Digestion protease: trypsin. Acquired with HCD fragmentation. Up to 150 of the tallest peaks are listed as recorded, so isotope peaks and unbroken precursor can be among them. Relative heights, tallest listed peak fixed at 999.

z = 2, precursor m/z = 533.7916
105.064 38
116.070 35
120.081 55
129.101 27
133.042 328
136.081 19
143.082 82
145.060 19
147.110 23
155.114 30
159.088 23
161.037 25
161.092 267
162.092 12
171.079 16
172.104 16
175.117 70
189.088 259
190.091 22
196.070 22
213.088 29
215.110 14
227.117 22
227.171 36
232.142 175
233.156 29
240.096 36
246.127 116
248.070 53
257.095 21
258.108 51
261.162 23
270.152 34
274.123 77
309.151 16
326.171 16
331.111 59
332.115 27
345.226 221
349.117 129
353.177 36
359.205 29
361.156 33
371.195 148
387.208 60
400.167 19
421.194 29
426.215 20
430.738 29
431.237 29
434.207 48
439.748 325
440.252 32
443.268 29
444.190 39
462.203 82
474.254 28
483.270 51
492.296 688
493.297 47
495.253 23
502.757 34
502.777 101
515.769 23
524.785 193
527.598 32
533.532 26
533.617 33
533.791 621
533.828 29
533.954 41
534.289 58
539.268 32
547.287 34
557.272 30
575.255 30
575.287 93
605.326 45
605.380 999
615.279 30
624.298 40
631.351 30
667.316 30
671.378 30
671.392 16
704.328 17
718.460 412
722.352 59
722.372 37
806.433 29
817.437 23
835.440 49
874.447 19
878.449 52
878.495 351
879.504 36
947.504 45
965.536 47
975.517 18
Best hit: TSC(cam)LLFLGR
Chance of being right: 99%
Mods: carbamidomethylation on C3
Theoretical neutral mass: 1065.5641 Da
Observed mass: 1065.569 Da
Residues the ladder does not order: none
Fragment assignments: {"120.081": "immonium F", "133.042": "immonium C(cam)", "161.092": "a2", "171.079": "b2-H2O", "175.117": "y1", "189.088": "b2", "190.091": "b2+i", "215.110": "y2-NH3", "232.142": "y2", "246.127": "int(C(cam)L-CO)", "248.070": "int(SC(cam))", "261.162": "int(LF)", "274.123": "int(C(cam)L)", "331.111": "b3-H2O", "332.115": "b3-H2O+i", "345.226": "y3", "349.117": "b3", "361.156": "int(SC(cam)L)", "387.208": "int(C(cam)LL)", "431.237": "y7-NH3(2+)", "434.207": "a4", "439.748": "y7(2+)", "440.252": "y7(2+)+i", "444.190": "b4-H2O", "462.203": "b4", "474.254": "y8-H2O(2+)", "483.270": "y8(2+)", "492.296": "y4", "493.297": "y4+i", "524.785": "precursor-H2O(2+)", "533.791": "precursor(2+)", "534.289": "precursor(2+)+i", "557.272": "b5-H2O", "575.287": "b5", "605.380": "y5", "718.460": "y6", "722.352": "b6", "817.437": "b7-H2O", "835.440": "b7", "874.447": "b8-H2O", "878.495": "y7", "879.504": "y7+i", "947.504": "y8-H2O", "965.536": "y8"}